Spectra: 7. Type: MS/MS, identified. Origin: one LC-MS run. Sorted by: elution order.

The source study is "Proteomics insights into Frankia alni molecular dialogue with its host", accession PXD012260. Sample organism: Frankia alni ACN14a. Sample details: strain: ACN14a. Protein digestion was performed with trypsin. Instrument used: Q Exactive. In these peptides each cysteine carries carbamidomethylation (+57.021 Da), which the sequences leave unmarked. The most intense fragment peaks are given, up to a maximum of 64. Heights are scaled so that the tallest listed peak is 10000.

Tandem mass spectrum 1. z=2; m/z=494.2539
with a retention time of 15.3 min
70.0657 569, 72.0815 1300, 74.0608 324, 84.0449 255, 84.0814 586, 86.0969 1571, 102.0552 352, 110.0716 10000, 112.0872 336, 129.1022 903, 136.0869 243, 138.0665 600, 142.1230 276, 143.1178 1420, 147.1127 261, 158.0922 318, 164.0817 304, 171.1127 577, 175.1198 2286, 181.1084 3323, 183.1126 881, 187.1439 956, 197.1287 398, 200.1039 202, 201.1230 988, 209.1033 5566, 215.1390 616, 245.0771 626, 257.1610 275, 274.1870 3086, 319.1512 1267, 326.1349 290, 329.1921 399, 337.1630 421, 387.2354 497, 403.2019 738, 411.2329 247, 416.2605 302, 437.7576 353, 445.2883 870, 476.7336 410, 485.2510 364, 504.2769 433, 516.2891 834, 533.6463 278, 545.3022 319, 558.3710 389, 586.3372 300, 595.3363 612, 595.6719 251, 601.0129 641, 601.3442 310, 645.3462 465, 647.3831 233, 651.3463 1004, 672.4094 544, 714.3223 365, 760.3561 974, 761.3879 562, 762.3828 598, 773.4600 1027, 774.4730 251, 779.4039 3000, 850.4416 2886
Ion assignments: y1 +R = 175.12, y2 +V = 274.19, y4 +TE = 504.28, y5 +F = 651.35, y6 +Q = 779.40, y7 +A = 850.44, b2 +HA = 209.10, b3 +Q = 337.16, b6 +FTE = 714.32, y1-NH3 = 158.09, y2-NH3 = 257.16, y6-H2O = 761.39, y6-NH3 = 762.38, b3-H2O = 319.15, a2 = 181.11, p-H2O++ = 485.25, internal AQ = 200.10, imm. V = 72.08, imm. T = 74.06, imm. E-H2O = 84.04, imm. E = 102.06, imm. H = 110.07, imm. R-NH3 = 112.09
Suggested sequence: HAQFTEVR - 0.99
Chemical formula: C43H66N14O13; Precursor error: -0.1 ppm; Share of listed intensity explained: 62%; Cleavages seen: 6 of 7; Protein's organism: Frankia alni

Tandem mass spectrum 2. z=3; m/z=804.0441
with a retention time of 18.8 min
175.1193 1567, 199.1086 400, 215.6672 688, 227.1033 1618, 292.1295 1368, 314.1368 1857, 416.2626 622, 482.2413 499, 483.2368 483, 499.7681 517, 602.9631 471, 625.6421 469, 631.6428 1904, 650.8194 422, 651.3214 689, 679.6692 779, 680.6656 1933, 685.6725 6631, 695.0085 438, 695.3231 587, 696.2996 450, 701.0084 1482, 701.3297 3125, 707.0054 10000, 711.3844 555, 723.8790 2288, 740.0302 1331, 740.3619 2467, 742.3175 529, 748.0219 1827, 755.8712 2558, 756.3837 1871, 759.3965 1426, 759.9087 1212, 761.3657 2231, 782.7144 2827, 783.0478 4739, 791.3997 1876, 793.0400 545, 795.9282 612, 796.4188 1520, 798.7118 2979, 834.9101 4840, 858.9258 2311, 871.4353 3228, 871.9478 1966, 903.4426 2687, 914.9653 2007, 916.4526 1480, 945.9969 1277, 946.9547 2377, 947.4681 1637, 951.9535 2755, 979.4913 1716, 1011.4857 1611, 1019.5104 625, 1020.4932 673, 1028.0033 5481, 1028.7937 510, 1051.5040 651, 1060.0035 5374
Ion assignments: y1 +R = 175.12, y4 +VAA = 416.26, y13++ = 755.87, y14++ +A = 791.40, y15++ +S = 834.91, y16++ +H = 903.44, y17++ +S = 946.95, y18++ +E = 1011.49, y19++ +P = 1060.00, y19+++ = 707.01, y20+++ +Y = 761.37, b3 +GAY = 292.13, b7 = 742.32, y13-CH4SO++ = 723.88, y14-CH4SO++ = 759.40, y19-CH4SO++ = 1028.00, y19-NH3++ = 1051.50, p-CH4SO+++ = 782.71, internal PES = 314.14, p-CH4SO+++ 13C = 783.05
Suggested sequence: GAYPESHSAPIHERDM[+15.9949]AEVAAR - 0.90
Chemical formula: C101H156N32O35S; Precursor error: -1.1 ppm; Share of listed intensity explained: 49%; Cleavages seen: 10 of 21; Protein's organism: Frankia alni

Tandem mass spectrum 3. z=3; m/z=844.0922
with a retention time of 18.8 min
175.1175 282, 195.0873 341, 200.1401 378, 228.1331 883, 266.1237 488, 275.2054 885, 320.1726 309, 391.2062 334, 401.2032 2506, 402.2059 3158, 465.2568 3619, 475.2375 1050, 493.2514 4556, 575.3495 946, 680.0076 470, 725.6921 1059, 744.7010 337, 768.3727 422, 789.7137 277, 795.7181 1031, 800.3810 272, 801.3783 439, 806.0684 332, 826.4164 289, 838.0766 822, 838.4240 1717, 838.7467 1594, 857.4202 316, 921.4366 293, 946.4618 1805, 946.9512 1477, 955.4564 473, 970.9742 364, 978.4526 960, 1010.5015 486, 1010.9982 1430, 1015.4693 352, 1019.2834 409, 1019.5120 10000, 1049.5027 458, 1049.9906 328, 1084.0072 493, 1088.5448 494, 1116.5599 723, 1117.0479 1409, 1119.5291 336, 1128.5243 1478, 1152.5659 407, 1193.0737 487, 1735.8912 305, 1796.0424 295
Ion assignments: y2 +KK = 275.21, y6 = 575.35, y14++ = 800.38, y16++ +EL = 921.44, y17++ +V = 970.97, y18++ +P = 1019.51, y20++ +GH = 1116.56, y21+++ +A = 768.37, y22+++ +I = 806.07, b3 +GGI = 228.13, b6 +AGH = 493.25, b18++ = 978.45, b20++ +AA = 1049.50, b22++ +SA = 1128.52, y18-H2O++ = 1010.50, y18-NH3++ = 1011.00, b6-H2O = 475.24, b21-H2O++ = 1084.01, b22-H2O++ = 1119.53, a3 = 200.14, a6 = 465.26, p-H2O+++ = 838.08, p-NH3+++ = 838.42, internal GH = 195.09, internal AGH = 266.12, internal GHPV = 391.21
Suggested sequence: GGIAGHPVELVHCNERNDAASAKK - 0.90
Chemical formula: C105H172N36O35S; Precursor error: +1.6 ppm; Share of listed intensity explained: 63%; Cleavages seen: 10 of 23; Protein's organism: Frankia alni

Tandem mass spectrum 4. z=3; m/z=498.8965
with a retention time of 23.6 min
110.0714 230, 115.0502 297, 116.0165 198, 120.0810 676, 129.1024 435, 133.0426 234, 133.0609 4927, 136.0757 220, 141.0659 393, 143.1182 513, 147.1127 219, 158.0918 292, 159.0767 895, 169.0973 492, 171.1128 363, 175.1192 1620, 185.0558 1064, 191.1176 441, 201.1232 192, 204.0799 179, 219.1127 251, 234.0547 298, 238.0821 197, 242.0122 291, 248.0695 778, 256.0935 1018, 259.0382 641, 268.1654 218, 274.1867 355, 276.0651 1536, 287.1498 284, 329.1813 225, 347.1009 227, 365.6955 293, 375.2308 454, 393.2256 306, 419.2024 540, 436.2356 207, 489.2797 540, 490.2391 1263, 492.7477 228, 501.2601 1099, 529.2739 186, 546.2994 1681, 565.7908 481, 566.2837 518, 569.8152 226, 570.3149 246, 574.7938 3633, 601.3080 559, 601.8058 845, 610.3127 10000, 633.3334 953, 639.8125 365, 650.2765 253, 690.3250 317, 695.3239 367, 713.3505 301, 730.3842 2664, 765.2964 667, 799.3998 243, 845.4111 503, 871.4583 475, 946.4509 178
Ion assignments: y1 +R = 175.12, y2 +V = 274.19, y3 +T = 375.23, y4 +N = 489.28, y5 +G = 546.30, y6 +S = 633.33, y7 +P = 730.38, y7++ = 365.70, y8 +D = 845.41, y9++ +R = 501.26, y10++ +F = 574.79, y11++ +A = 610.31, y12++ +C = 690.33, b2 +DC = 276.07, b3 +A = 347.10, b5 +FR = 650.28, b6 +D = 765.30, y1-NH3 = 158.09, y5-NH3 = 529.27, y7-NH3 = 713.35, y9-NH3++ = 492.75, y10-H2O++ = 565.79, y10-NH3++ = 566.28, y11-H2O++ = 601.31, a2 = 248.07, internal AF-CO = 191.12, internal TV = 201.12, internal AF = 219.11, internal FRD = 419.20, internal AFRD = 490.24, imm. F = 120.08, imm. C(cam) = 133.04
Suggested sequence: DCAFRDPSGNTVR - 0.99
Chemical formula: C60H95N21O22S; Precursor error: -0.3 ppm; Share of listed intensity explained: 66%; Cleavages seen: 12 of 12; Protein's organism: Frankia alni

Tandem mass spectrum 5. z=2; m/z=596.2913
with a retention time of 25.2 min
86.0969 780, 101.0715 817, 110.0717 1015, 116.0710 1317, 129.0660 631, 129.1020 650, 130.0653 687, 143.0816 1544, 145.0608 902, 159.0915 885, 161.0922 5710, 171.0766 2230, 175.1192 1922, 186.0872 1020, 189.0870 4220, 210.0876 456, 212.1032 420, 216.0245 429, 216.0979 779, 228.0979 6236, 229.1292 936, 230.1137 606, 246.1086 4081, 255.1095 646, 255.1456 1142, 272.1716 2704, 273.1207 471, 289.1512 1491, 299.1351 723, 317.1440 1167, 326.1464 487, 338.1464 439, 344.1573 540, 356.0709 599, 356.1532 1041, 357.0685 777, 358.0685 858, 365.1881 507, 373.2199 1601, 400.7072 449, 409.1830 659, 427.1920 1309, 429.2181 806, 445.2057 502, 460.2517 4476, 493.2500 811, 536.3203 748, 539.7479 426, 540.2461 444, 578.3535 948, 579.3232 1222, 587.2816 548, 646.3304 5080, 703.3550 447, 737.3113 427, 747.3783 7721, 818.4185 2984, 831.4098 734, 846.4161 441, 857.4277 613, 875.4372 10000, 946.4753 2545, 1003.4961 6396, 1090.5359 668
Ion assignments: y1 +R = 175.12, y2 +P = 272.17, y3 +T = 373.22, y4 +S = 460.25, y5 +W = 646.33, y6 +T = 747.38, y7 +A = 818.42, y8 +G = 875.44, y9 +A = 946.48, y10 +G = 1003.50, y11 +S = 1090.54, b2 +TS = 189.09, b3 +G = 246.11, b4 +A = 317.14, b6 +GA = 445.21, y2-NH3 = 255.15, y6-H2O++ = 365.19, y7-H2O++ = 400.71, y8-H2O = 857.43, y8-H2O++ = 429.22, y10-H2O++ = 493.25, b2-H2O = 171.08, b3-H2O = 228.10, b4-H2O = 299.14, b5-H2O = 356.15, b6-H2O = 427.19, a2 = 161.09, a4 = 289.15, p-H2O++ = 587.28, internal GA-CO = 101.07, internal GA = 129.07, internal SG = 145.06, internal GAG = 186.09, internal GAT-H2O = 212.10, internal SGA = 216.10, internal GAT = 230.11, internal SGAG = 273.12, imm. W = 159.09
Suggested sequence: TSGAGATWSTPR - 0.99
Chemical formula: C50H78N16O18; Precursor error: +0.0 ppm; Share of listed intensity explained: 82%; Cleavages seen: 11 of 11; Protein's organism: Frankia alni

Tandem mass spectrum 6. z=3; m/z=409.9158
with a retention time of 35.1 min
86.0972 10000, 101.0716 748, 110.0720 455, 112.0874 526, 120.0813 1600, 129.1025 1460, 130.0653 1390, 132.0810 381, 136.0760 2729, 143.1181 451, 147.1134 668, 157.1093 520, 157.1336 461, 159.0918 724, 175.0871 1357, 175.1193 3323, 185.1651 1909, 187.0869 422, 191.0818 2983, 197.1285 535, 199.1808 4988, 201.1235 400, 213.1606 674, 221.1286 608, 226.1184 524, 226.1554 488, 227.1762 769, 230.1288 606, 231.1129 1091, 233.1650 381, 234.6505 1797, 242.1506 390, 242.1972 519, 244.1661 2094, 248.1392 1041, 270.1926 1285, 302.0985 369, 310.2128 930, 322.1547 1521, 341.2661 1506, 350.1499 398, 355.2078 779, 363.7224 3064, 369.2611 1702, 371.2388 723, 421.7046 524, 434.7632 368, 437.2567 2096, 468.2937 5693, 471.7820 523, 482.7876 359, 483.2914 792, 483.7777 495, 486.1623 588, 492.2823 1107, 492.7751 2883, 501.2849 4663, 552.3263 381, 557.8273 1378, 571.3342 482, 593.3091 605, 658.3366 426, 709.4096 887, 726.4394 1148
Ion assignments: y1 +R = 175.12, y6 = 726.44, y6++ = 363.72, y7++ +F = 437.26, y8++ +Q = 501.28, y9++ +I = 557.83, b2 +LI = 227.18, y1-H2O = 157.11, y6-NH3++ = 355.21, y8-NH3++ = 492.78, b6-H2O = 709.41, a2 = 199.18, internal PQ = 226.12, internal IQ = 242.15, internal PQAVR = 552.33, imm. L/I = 86.10, imm. Q = 101.07, imm. R-NH3 = 112.09, imm. F = 120.08
Suggested sequence: LIQFPQAVRR - 0.98
Chemical formula: C56H94N18O13; Precursor error: +0.6 ppm; Share of listed intensity explained: 47%; Cleavages seen: 5 of 9; Protein's organism: Frankia alni

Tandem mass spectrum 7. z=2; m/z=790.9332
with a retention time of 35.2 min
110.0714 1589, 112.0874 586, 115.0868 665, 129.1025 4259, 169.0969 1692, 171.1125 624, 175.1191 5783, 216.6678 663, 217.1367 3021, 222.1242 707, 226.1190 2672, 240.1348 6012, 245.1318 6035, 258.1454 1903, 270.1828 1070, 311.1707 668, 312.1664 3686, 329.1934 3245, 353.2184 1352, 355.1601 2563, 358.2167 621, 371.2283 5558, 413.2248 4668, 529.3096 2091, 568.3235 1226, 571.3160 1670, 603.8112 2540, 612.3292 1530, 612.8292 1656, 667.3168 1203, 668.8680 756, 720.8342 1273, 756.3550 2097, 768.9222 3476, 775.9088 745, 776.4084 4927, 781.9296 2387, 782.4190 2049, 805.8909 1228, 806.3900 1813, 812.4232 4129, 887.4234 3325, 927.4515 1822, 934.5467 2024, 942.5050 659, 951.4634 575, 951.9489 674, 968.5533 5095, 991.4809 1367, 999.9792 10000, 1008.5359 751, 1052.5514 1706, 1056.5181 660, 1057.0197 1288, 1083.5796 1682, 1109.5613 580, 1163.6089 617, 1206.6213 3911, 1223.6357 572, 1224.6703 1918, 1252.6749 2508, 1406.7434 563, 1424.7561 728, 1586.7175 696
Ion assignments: y1 +R = 175.12, y3 +PG = 329.19, y5 +TV = 529.31, y8 +PGE = 812.42, y12 = 1223.64, y12++ = 612.33, y13++ +L = 668.87, b2 +ML = 245.13, b3 +L = 358.22, b10 = 1052.55, b12 +TV = 1252.67, b14 +PG = 1406.74, y3-NH3 = 312.17, y10-NH3 = 1008.54, y11-NH3 = 1109.56, y12-NH3 = 1206.62, y12-NH3++ = 603.81, a2 = 217.14, a12 = 1224.67, p-H2O++ = 781.93, p-NH3++ = 782.42, imm. R-NH3 = 112.09, y12++ 13C = 612.83
Suggested sequence: MLLPTGRPGETVPGR - 0.90
Chemical formula: C68H117N21O20S; Precursor error: +0.9 ppm; Share of listed intensity explained: 38%; Cleavages seen: 6 of 14; Protein's organism: Frankia alni